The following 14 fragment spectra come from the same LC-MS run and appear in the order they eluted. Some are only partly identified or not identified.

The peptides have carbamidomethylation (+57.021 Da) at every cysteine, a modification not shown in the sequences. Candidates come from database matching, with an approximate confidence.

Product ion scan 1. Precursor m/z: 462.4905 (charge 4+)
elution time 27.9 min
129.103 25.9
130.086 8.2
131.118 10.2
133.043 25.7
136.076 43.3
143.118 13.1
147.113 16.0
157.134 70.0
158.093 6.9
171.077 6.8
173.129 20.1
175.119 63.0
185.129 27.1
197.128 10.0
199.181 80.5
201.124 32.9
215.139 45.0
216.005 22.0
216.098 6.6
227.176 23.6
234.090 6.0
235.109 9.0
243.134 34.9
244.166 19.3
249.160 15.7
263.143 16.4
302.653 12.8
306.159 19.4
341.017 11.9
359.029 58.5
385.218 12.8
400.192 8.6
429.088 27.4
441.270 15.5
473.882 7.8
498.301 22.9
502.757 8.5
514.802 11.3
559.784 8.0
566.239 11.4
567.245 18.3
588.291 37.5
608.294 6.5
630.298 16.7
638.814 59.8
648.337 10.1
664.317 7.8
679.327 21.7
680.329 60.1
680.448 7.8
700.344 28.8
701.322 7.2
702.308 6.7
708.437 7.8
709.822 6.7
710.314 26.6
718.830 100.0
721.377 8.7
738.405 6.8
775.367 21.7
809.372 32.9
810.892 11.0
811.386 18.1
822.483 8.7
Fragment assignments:
- y(1) +R, 175.119
- y(5), 738.405
- y(7)++ +HE, 502.757
- y(8)++ +N, 559.784
- y(9)++ +G, 588.291
- y(10)++ +T, 638.814
- y(11)++ +C, 718.830
- y(12)++ +L, 775.367
- y(13)++ +A, 810.892
- b(2) +IL, 227.176
- y(1)-NH3, 158.093
- y(4)-NH3, 608.294
- y(5)-NH3, 721.377
- y(10)-NH3++, 630.298
- y(11)-H2O++, 709.822
- y(11)-NH3++, 710.314
- a(2), 199.181
- imm C(cam), 133.043
- imm Y, 136.076
Best hit: ILALCTGNHELYMRR
Chance of being right: 99%
Close rivals: none in contention
Modified residues: only the fixed ones
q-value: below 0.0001
Neutral mass: 1845.933 Da

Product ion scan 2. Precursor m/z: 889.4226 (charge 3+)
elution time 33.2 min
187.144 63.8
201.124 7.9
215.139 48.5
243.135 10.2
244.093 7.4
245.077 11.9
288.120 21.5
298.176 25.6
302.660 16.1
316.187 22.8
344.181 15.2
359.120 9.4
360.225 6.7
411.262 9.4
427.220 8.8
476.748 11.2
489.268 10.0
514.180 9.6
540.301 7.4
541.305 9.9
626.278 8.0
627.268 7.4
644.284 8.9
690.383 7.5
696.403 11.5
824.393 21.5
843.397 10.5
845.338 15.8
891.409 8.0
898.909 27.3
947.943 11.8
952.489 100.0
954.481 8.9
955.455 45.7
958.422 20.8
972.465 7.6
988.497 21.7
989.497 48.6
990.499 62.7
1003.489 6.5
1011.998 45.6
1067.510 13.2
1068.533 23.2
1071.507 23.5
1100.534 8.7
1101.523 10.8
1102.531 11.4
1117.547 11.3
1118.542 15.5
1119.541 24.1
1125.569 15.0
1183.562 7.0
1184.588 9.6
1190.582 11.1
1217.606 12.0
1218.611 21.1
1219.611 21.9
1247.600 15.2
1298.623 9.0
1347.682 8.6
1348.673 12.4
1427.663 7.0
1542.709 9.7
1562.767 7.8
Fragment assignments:
- y(7), 952.489
- y(7)++, 476.748
- y(8) +D, 1067.510
- y(14)++, 898.909
- y(15)++ +L, 955.455
- y(16)++ +L, 1011.998
- y(17)++ +L, 1068.533
- y(18)++ +N, 1125.569
- y(20)++ +DE, 1247.600
- b(3) +TAD, 288.120
- b(6) +ENL, 644.284
- y(16)-NH3++, 1003.489
- b(5)-NH3, 514.180
- b(6)-H2O, 626.278
- b(6)-NH3, 627.268
- internal DEN, 359.120
Best hit: TADENLLLSNQREDDPFFREEK
Chance of being right: 90%
Close rivals: none in contention
Modified residues: none
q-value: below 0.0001
Neutral mass: 2665.246 Da

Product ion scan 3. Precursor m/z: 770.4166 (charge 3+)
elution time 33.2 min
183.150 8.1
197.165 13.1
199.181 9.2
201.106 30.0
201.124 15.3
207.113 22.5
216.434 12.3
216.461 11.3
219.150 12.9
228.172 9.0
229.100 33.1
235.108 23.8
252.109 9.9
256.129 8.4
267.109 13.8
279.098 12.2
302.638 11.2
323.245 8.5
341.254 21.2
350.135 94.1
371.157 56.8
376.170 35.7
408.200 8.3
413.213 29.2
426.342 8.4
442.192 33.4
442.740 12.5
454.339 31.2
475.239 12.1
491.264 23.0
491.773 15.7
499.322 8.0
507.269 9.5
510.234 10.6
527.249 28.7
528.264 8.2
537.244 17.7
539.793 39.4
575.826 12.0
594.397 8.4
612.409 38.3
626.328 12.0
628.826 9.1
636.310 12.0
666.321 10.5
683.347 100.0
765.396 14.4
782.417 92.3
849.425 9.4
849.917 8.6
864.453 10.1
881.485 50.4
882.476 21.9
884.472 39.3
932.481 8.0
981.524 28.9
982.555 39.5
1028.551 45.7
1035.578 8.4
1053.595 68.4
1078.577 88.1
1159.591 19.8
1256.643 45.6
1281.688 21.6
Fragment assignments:
- y(3) +HEK, 413.213
- y(3)++, 207.113
- y(5) +VN, 626.328
- y(6) +G, 683.347
- y(7) +V, 782.417
- y(8) +V, 881.485
- y(9) +F, 1028.551
- y(10) +M, 1159.591
- y(11) +P, 1256.643
- y(11)++, 628.826
- y(16)++, 849.425
- b(2) +KV, 228.172
- b(3) +I, 341.254
- b(4) +I, 454.339
- b(6) +SA, 612.409
- b(10), 982.555
- b(11) +A, 1053.595
- b(12)++ +P, 575.826
- b(13) +M, 1281.688
- y(4)-NH3, 510.234
- y(6)-NH3, 666.321
- y(7)-NH3, 765.396
- y(8)-NH3, 864.453
- b(3)-H2O, 323.245
- b(6)-H2O, 594.397
- b(11)-H2O, 1035.578
- a(4), 426.342
- internal PM-CO, 201.106
- internal IS, 201.124
- internal PM, 229.100
- internal NH, 252.109
- internal SAP, 256.129
- internal HE, 267.109
- internal PSAD, 371.157
- internal PMF, 376.170
- internal GVNH, 408.200
- internal PSADA, 442.192
- internal PMFV, 475.239
Best hit: KVIISAPSADAPMFVVGVNHEK
Chance of being right: 99%
Close rivals: none in contention
Modified residues: none
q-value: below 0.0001
Neutral mass: 2308.228 Da

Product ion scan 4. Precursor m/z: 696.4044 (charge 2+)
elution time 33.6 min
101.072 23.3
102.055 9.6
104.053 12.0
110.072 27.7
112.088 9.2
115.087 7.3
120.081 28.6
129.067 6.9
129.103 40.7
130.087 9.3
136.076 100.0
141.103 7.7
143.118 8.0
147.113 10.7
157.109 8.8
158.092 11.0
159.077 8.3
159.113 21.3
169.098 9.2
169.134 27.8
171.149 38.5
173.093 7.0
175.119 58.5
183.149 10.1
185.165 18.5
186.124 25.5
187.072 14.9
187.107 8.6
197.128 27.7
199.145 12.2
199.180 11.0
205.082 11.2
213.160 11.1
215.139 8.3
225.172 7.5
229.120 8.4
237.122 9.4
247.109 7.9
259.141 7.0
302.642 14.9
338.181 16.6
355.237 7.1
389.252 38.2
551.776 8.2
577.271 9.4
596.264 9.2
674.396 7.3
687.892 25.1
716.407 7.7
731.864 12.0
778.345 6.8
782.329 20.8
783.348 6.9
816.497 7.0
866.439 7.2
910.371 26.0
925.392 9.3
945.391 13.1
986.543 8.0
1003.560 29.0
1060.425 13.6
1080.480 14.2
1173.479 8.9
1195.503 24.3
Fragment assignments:
- y(1) +R, 175.119
- y(3) +IT, 389.252
- b(6), 674.396
- b(9) +TLD, 1003.560
- y(1)-H2O, 157.109
- y(1)-NH3, 158.092
- y(2)-NH3, 259.141
- b(9)-NH3, 986.543
- precursor-NH3++, 687.892
- imm R-NH3, 112.088
- imm F, 120.081
Best hit: RLFGVTTLDITR
Chance of being right: 90%
Close rivals: none in contention
Modified residues: none
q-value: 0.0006
Neutral mass: 1390.794 Da

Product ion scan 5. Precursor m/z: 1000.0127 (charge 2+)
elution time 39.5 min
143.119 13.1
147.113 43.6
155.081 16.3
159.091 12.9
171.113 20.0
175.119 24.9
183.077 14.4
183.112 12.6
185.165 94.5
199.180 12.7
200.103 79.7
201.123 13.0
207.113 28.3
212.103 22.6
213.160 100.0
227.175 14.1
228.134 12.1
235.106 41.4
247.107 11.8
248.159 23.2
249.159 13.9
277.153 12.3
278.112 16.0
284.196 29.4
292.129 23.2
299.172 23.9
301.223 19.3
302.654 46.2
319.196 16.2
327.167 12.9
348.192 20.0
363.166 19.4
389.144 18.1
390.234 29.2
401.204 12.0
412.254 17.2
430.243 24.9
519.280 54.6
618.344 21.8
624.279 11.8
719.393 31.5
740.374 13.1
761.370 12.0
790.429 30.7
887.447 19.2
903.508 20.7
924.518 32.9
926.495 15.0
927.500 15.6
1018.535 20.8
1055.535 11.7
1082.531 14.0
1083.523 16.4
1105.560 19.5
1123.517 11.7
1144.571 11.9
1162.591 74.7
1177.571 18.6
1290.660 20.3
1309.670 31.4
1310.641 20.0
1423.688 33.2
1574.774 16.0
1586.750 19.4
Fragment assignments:
- y(1) +K, 147.113
- y(2) +T, 248.159
- y(3) +A, 319.196
- y(4) +A, 390.234
- y(5) +E, 519.280
- y(6) +V, 618.344
- y(7) +T, 719.393
- y(8) +A, 790.429
- y(9) +L, 903.508
- y(10) +D, 1018.535
- y(11) +S, 1105.560
- y(12) +G, 1162.591
- y(13) +F, 1309.670
- y(14) +N, 1423.688
- y(15) +Y, 1586.750
- b(2) +LV, 213.160
- b(3) +A, 284.196
- b(4) +Q, 412.254
- y(12)-H2O, 1144.571
- a(2), 185.165
- internal VA-CO, 143.119
- internal VA, 171.113
- internal TV-H2O, 183.112
- internal AQ, 200.103
- internal TV, 201.123
- internal YN, 278.112
- internal QY, 292.129
- internal VAQ, 299.172
- internal AQY, 363.166
- internal DLAT, 401.204
Best hit: LVAQYNFGSDLATVEAATK isolated at M+1
Chance of being right: 90%
Close rivals: none in contention
Modified residues: none
Neutral mass: 1998.011 Da (M+1 peak)

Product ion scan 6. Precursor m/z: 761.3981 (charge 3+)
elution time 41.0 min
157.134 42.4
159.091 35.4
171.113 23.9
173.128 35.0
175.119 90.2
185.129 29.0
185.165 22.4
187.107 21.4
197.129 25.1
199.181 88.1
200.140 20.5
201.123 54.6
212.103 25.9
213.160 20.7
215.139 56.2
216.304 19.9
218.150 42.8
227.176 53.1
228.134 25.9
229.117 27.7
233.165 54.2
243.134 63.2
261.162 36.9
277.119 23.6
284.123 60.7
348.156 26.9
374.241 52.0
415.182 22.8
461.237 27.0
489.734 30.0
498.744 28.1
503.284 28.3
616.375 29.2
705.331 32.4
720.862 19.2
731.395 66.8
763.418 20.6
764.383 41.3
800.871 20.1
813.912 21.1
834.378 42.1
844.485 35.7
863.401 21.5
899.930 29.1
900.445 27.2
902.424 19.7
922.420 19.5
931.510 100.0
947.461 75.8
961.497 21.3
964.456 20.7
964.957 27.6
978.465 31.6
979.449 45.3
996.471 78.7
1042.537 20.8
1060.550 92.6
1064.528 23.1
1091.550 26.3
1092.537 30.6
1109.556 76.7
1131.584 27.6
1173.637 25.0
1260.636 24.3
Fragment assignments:
- y(2) +AK, 218.150
- y(4) +GV, 374.241
- y(5) +E, 503.284
- y(6) +L, 616.375
- y(7) +D, 731.395
- y(8) +L, 844.485
- y(9) +S, 931.510
- y(10) +E, 1060.550
- y(11) +L, 1173.637
- b(10), 996.471
- b(10)++, 498.744
- b(11) +L, 1109.556
- y(2)-H2O, 200.140
- y(2)-NH3, 201.123
- y(10)-H2O, 1042.537
- b(9)-NH3, 922.420
- b(10)-H2O, 978.465
- b(10)-NH3, 979.449
- b(10)-H2O++, 489.734
- b(11)-H2O, 1091.550
- b(11)-NH3, 1092.537
- internal GVA, 228.134
- internal DLEG, 415.182
Best hit: QALHLSSSDGLLESLDLEGVAK
Chance of being right: 90%
Close rivals: none in contention
Modified residues: none
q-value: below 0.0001
Neutral mass: 2281.172 Da

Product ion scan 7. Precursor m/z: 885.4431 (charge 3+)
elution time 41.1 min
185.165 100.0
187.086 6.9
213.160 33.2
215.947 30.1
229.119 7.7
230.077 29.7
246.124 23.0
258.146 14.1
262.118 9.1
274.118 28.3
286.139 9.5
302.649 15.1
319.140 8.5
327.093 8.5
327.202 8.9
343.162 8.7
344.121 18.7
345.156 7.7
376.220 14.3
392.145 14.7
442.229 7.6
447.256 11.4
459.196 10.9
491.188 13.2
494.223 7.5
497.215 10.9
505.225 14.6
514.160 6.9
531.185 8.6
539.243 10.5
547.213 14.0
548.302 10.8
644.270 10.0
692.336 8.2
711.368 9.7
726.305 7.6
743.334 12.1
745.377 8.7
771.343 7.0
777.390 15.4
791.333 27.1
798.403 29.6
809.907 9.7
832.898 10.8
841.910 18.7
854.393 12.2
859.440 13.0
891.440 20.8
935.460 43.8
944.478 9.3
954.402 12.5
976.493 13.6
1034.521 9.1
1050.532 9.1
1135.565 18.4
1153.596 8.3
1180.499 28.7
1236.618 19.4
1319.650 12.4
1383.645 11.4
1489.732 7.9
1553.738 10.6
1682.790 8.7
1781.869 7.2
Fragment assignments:
- y(3) +TQK, 376.220
- y(4) +A, 447.256
- y(5) +T, 548.302
- y(6) +Y, 711.368
- y(7) +S, 798.403
- y(8) +H, 935.460
- y(9) +V, 1034.521
- y(10) +T, 1135.565
- y(11) +T, 1236.618
- y(12) +M[+15.9949], 1383.645
- y(12)++, 692.336
- y(14) +GL, 1553.738
- y(14)++, 777.390
- y(15) +E, 1682.790
- y(15)++, 841.910
- y(16) +V, 1781.869
- y(16)++, 891.440
- y(18)++ +GI, 976.493
- b(2) +VI, 213.160
- b(3) +N, 327.202
- b(4) +D, 442.229
- y(2)-NH3, 258.146
- y(12)-CH4SO, 1319.650
- y(15)-CH4SO++, 809.907
- y(15)-H2O++, 832.898
- y(16)-CH4SO++, 859.440
- b(5)-NH3, 539.243
- b(7)-NH3, 743.334
- a(2), 185.165
- internal VE, 229.119
- internal ND, 230.077
- internal NF, 262.118
- internal VEG, 286.139
- internal NFG, 319.140
- internal IND, 343.162
- internal NDN, 344.121
- internal NDNF, 491.188
Best hit: VINDNFGIVEGLM[+15.9949]TTVHSYTATQK
Chance of being right: 99%
Close rivals: none in contention
Modified residues: oxidation on M13
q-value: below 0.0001
Neutral mass: 2653.307 Da

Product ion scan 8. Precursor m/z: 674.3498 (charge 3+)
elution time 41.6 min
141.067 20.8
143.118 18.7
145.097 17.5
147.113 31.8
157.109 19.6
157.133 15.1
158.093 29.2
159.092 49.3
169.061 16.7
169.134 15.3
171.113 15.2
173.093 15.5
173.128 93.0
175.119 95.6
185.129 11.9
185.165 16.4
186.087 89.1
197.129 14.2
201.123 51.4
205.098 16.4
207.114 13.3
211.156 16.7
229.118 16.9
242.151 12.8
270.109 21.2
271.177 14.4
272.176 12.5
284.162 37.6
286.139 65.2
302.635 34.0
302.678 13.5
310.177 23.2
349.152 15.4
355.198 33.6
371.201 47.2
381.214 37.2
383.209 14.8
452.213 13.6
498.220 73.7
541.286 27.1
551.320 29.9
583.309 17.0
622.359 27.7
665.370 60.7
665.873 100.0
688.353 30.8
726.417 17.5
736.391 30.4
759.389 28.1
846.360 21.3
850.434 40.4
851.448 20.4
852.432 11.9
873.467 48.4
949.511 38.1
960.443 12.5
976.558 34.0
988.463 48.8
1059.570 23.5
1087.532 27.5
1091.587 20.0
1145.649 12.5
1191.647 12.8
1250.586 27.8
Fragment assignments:
- y(1) +K, 147.113
- y(2) +Y, 310.177
- y(3) +A, 381.214
- y(5) +GI, 551.320
- y(6) +A, 622.359
- y(8) +NN, 850.434
- y(9) +V, 949.511
- b(2) +AN, 186.087
- b(3) +Y, 349.152
- b(8), 846.360
- b(2)-NH3, 169.061
- a(2), 158.093
- internal AGI, 242.151
- internal PDG, 270.109
- internal DGI, 286.139
- internal PDGID, 498.220
Best hit: ANYPDGIDILVNNAGIAYK
Chance of being right: 99%
Close rivals: none in contention
Modified residues: none
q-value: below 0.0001
Neutral mass: 2020.028 Da
Apparently also in the isolation window: SLTALGDIYVNDAFGTAHR/3 at m/z 674.34, with y(1) 175.119, b(2) 201.123, y(5) 541.286, y(6) 688.353, y(7) 759.389, y(9) 988.463, y(10) 1087.532, y(11) 1250.586

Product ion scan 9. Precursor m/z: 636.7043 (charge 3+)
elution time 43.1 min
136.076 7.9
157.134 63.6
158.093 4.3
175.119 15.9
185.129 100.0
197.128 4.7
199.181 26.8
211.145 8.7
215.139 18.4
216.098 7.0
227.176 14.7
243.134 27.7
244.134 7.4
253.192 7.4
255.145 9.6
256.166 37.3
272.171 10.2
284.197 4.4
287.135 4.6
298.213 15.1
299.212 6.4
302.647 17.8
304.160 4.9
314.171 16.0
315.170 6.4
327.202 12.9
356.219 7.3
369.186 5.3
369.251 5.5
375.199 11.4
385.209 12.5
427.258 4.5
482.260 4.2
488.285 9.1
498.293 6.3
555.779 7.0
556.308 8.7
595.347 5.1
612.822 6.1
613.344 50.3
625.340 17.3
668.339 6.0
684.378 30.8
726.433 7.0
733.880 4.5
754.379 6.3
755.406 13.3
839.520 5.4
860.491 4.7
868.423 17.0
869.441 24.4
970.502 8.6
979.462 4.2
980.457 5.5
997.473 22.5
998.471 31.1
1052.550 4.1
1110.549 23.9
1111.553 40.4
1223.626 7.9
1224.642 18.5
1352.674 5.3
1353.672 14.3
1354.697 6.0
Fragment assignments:
- y(1) +R, 175.119
- y(2) +P, 272.171
- y(7), 684.378
- y(8) +A, 755.406
- y(10) +TN, 970.502
- b(2) +LL, 227.176
- b(3) +G, 284.197
- b(6) +VET, 613.344
- b(7) +L, 726.433
- b(8) +I, 839.520
- y(1)-NH3, 158.093
- y(2)-NH3, 255.145
- y(3)-NH3, 369.186
- y(11)-NH3, 1052.550
- b(6)-H2O, 595.347
- a(2), 199.181
- internal TNA, 287.135
Best hit: LLGVETLIVTNAAGGLNPR
Chance of being right: 99%
Close rivals: none in contention
Modified residues: none
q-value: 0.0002
Neutral mass: 1907.091 Da
Apparently also in the isolation window: IALAALEILENEHLAER/3 at m/z 635.69, with b(2) 185.129, b(3) 298.213, y(2) 304.160, y(3) 375.199, y(5) 625.340, y(6) 754.379, y(7) 868.423, y(8) 997.473, y(9) 1110.549, y(10) 1223.626, y(11) 1352.674

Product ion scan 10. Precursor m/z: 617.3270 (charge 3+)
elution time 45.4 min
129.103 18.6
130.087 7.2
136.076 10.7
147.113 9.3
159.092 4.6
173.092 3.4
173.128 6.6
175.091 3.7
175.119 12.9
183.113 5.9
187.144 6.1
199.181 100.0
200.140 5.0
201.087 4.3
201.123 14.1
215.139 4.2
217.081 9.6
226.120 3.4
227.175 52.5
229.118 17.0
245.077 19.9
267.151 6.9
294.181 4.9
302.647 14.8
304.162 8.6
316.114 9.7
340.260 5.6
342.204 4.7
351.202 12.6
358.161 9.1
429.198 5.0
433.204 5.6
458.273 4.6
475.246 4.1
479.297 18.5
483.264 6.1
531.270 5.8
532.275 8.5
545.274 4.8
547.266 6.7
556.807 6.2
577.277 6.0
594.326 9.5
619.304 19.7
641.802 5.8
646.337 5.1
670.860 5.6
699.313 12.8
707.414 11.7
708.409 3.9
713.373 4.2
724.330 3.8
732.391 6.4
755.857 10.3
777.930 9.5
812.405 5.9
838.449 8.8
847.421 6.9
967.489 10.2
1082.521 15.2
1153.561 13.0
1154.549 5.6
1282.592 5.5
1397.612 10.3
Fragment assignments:
- y(1) +K, 147.113
- y(2) +F, 294.181
- y(3) +G, 351.202
- y(4) +K, 479.297
- y(5) +D, 594.326
- y(6) +L, 707.414
- y(7) +M, 838.449
- y(8) +E, 967.489
- y(9) +D, 1082.521
- y(10) +A, 1153.561
- y(10)++, 577.277
- y(11) +E, 1282.592
- y(11)++, 641.802
- y(12) +D, 1397.612
- y(12)++, 699.313
- y(13)++ +L, 755.857
- y(14)++ +I, 812.405
- b(2) +LL, 227.175
- b(3) +I, 340.260
- y(1)-H2O, 129.103
- y(1)-NH3, 130.087
- y(8)-H2O++, 475.246
- a(2), 199.181
- internal EA-CO, 173.092
- internal EA, 201.087
- internal LD-CO, 201.123
- internal DE-CO, 217.081
- internal LD, 229.118
- internal DE, 245.077
- internal DEA, 316.114
- internal ILD, 342.204
- internal LDE, 358.161
- internal LDEA, 429.198
Best hit: LLILDEADEMLDKGFK
Chance of being right: 99%
Close rivals: none in contention
Modified residues: none
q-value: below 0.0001
Neutral mass: 1848.959 Da

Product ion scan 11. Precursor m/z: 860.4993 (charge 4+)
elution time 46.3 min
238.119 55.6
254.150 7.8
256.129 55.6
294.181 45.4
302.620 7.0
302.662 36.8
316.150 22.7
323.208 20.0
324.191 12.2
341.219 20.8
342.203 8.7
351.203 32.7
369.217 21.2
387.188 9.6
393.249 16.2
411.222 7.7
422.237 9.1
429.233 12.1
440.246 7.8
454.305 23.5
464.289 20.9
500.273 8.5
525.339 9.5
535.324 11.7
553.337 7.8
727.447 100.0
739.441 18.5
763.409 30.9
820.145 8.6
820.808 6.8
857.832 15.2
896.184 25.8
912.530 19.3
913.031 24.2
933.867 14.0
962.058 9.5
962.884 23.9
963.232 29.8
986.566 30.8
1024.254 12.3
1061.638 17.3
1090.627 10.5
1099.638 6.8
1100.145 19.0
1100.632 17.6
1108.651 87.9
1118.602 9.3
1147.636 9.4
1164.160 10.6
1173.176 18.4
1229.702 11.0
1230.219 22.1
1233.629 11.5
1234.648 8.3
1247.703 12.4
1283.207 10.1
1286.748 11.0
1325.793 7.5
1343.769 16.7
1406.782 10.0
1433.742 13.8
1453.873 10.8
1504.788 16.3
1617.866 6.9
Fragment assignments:
- y(2) +FK, 294.181
- y(3) +V, 393.249
- y(11), 1325.793
- y(12) +K, 1453.873
- y(12)++, 727.447
- y(19)++, 1108.651
- y(19)+++, 739.441
- y(20)++ +E, 1173.176
- y(21)++ +I, 1229.702
- y(21)+++, 820.145
- y(22)+++ +L, 857.832
- y(23)++ +D, 1343.769
- y(23)+++, 896.184
- y(24)+++ +I, 933.867
- y(25)+++ +S, 962.884
- y(26)+++ +A, 986.566
- y(27)+++ +L, 1024.254
- b(3) +GPT, 256.129
- b(4) +L, 369.217
- b(6) +LA, 553.337
- y(19)-H2O++, 1099.638
- y(19)-NH3++, 1100.145
- y(20)-H2O++, 1164.160
- b(3)-H2O, 238.119
- b(4)-H2O, 351.203
- b(5)-H2O, 464.289
- b(6)-H2O, 535.324
- a(4), 341.219
- a(6), 525.339
- internal SID, 316.150
- internal IDL, 342.203
- internal ASID, 387.188
- internal SIDL, 429.233
Best hit: GPTLLASIDLIEPPTRPVDKPLRLPLQDVFK
Chance of being right: 90%
Close rivals: none in contention
Modified residues: none
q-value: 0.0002
Neutral mass: 3437.968 Da

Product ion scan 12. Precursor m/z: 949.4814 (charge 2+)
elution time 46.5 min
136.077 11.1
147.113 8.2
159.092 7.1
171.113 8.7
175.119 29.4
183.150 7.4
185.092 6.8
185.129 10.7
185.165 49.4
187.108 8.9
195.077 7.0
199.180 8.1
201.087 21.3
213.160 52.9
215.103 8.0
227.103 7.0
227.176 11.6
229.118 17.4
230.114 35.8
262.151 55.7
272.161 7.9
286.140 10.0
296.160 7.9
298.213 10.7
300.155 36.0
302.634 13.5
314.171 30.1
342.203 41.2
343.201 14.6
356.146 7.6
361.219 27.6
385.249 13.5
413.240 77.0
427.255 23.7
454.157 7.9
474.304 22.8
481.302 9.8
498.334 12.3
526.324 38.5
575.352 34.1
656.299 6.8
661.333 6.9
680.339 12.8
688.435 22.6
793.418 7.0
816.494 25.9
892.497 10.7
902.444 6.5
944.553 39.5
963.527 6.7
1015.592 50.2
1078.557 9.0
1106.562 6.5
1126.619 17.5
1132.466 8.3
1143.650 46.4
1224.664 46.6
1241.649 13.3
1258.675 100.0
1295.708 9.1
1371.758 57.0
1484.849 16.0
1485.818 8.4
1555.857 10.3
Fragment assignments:
- y(1) +K, 147.113
- y(11), 1224.664
- y(12) +A, 1295.708
- b(7)-H2O, 656.299
- imm W, 159.092
Best hit: ESDTGLAPPALWDLVADK
Chance of being right: 60%
Close rivals: QRGRGNM[+15.9949]MYGLSAVVSR [15%]
Neutral mass: 1896.948 Da
Apparently also in the isolation window: IVEALIDQAQQLTLVSR/2 at m/z 949.04, with y(1) 175.119, b(2) 213.160, y(2) 262.151, b(3) 342.203, y(3) 361.219, b(4) 413.240, y(4) 474.304, b(5) 526.324, y(5) 575.352, y(6) 688.435, y(7) 816.494, y(8) 944.553, y(9) 1015.592, y(10) 1143.650, y(11) 1258.675, y(12) 1371.758, y(13) 1484.849

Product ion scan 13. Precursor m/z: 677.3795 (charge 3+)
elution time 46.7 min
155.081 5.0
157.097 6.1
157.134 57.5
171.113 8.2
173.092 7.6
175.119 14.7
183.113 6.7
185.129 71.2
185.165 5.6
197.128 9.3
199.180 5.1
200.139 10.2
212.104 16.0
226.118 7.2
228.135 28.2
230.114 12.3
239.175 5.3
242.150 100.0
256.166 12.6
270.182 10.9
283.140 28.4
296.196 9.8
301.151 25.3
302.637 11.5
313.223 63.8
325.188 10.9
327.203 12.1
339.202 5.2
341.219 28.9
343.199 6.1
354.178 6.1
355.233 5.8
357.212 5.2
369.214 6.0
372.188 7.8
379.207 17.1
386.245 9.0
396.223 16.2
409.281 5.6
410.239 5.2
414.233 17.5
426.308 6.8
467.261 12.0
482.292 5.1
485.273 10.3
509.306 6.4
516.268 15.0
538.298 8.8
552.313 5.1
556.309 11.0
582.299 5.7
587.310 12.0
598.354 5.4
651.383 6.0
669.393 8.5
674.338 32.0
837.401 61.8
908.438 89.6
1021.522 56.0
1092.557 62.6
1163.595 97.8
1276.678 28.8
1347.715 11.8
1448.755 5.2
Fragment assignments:
- y(1) +R, 175.119
- y(3) +GF, 379.207
- y(4) +H, 516.268
- y(5) +A, 587.310
- y(6) +S, 674.338
- y(7) +Y, 837.401
- y(8) +A, 908.438
- y(9) +L, 1021.522
- y(10) +A, 1092.557
- y(11) +A, 1163.595
- y(11)++, 582.299
- y(12) +I, 1276.678
- y(13) +A, 1347.715
- y(14) +T, 1448.755
- b(2) +LA, 185.129
- b(3) +G, 242.150
- b(4) +V, 341.219
- a(2), 157.134
- a(4), 313.223
- internal AT-H2O, 155.081
- internal GV, 157.097
- internal LG, 171.113
- internal AT, 173.092
- internal GAT-H2O, 212.104
- internal AGV, 228.135
- internal GAT, 230.114
- internal AIA, 256.166
- internal GVL, 270.182
- internal GATA, 301.151
- internal GVLG, 327.203
- internal LGAT, 343.199
- internal ATAI, 357.212
Best hit: LAGVLGATAIAALAYSAHGFR
Chance of being right: 99%
Close rivals: none in contention
Modified residues: none
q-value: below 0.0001
Neutral mass: 2029.117 Da

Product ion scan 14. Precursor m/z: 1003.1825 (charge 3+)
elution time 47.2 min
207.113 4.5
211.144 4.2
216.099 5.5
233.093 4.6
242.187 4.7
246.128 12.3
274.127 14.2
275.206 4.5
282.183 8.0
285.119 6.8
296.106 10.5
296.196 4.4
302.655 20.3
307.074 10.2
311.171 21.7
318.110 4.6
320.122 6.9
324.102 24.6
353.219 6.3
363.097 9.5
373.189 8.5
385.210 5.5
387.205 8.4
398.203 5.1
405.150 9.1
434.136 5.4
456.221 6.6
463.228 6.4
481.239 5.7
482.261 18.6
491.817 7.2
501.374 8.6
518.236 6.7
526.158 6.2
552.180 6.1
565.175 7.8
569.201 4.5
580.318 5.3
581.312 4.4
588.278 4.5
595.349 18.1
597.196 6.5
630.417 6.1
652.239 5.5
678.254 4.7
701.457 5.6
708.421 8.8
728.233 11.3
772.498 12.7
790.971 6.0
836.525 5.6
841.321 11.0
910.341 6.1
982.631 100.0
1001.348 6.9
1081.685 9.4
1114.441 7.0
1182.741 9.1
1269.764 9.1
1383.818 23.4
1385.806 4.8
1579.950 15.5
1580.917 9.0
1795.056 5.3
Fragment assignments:
- y(2) +KK, 275.206
- y(4) +IL, 501.374
- y(5) +E, 630.417
- y(6) +A, 701.457
- y(7) +A, 772.498
- y(9) +PI, 982.631
- y(9)++, 491.817
- y(10) +V, 1081.685
- y(11) +T, 1182.741
- y(12) +S, 1269.764
- y(13) +N, 1383.818
- y(15) +PV, 1579.950
- y(17) +TN, 1795.056
- b(2) +YC, 324.102
- b(4) +SD, 526.158
- b(5) +A, 597.196
- b(6) +M, 728.233
- b(7) +I, 841.321
- b(8) +C, 1001.348
- b(9) +I, 1114.441
- a(2), 296.106
- a(5), 569.201
- internal PI, 211.144
- internal TN, 216.099
- internal LK, 242.187
- internal PIA, 282.183
- internal NPV, 311.171
- internal DAM, 318.110
- internal PIAA, 353.219
- internal CSD, 363.097
- internal CIV, 373.189
- internal STVP, 385.210
- internal ICI, 387.205
- internal PVNS, 398.203
- internal CSDA, 434.136
- internal PIAAE, 482.261
Best hit: YCSDAMICIVTNPVNSTVPIAAEILKK
Chance of being right: 99%
Close rivals: none in contention
Modified residues: only the fixed ones
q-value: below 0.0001
Neutral mass: 3006.526 Da

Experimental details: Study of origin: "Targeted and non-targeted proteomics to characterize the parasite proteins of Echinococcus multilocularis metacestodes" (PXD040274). Sample: Echinococcus multilocularis. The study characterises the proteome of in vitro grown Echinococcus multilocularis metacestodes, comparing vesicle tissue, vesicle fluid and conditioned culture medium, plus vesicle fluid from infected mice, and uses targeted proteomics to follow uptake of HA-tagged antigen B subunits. The sample: material: metacestode vesicle tissue; method: nanoLC C18, Q Exactive, data-dependent label-free. Protein cleavage by trypsin. For these spectra the fragmentation method was HCD.